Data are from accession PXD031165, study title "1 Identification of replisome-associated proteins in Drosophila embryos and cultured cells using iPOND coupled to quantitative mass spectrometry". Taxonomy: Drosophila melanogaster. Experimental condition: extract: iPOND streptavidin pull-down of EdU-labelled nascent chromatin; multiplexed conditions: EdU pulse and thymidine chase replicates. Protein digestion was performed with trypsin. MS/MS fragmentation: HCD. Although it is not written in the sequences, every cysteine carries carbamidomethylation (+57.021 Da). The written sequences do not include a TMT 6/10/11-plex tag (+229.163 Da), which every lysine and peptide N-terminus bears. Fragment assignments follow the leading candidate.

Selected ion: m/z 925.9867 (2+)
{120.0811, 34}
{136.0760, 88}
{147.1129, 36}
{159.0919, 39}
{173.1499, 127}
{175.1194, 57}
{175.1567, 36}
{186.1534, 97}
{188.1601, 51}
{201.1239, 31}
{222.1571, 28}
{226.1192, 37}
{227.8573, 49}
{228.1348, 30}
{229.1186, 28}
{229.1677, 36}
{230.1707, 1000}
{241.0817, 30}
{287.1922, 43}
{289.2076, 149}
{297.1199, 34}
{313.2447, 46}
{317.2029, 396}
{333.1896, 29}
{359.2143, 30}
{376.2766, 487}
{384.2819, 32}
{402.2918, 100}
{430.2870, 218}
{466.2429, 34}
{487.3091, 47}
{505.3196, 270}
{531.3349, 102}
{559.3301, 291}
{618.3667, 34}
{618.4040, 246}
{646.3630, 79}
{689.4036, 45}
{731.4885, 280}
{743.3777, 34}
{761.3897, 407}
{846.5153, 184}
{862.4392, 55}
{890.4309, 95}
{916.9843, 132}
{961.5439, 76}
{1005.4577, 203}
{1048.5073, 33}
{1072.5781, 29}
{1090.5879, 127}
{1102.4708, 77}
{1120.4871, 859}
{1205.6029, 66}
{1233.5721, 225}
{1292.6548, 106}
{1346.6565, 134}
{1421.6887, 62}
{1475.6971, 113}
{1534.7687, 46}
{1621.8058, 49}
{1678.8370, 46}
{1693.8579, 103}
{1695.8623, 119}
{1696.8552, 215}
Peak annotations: internal-DI-CO 201.1239, internal-DI 229.1186, whole tag 230.1707, a1 289.2076, b1 317.2029, y1 376.2766, a2 402.2918, b2 430.2870, y2-H2O 487.3091, y2 505.3196, a3 531.3349, b3 559.3301, a4 618.3667, y3 618.4040, b4 646.3630, y4 731.4885, b5-H2O 743.3777, b5 761.3897, y5 846.5153, a6 862.4392, b6 890.4309, prec-H2O++ 916.9843, y6 961.5439, b7 1005.4577, y7-H2O 1072.5781, y7 1090.5879, b8-H2O 1102.4708, b8 1120.4871, y8 1205.6029, b9 1233.5721, y9 1292.6548, b10 1346.6565, y10 1421.6887, b11 1475.6971, y11 1534.7687
Assignment: SLESDEDDILEK (99%)
PTMs: only the fixed ones | Chemical formula: C73[13C]8H133N15[15N]2O31 | Monoisotopic mass: 1849.9562 Da | Precursor error: +1.4 ppm | Source protein: Blanks (blanks, Q9VRL8) | Residues: 195-206 | Neutral mass: 1849.959 Da | Residues the ladder does not order: none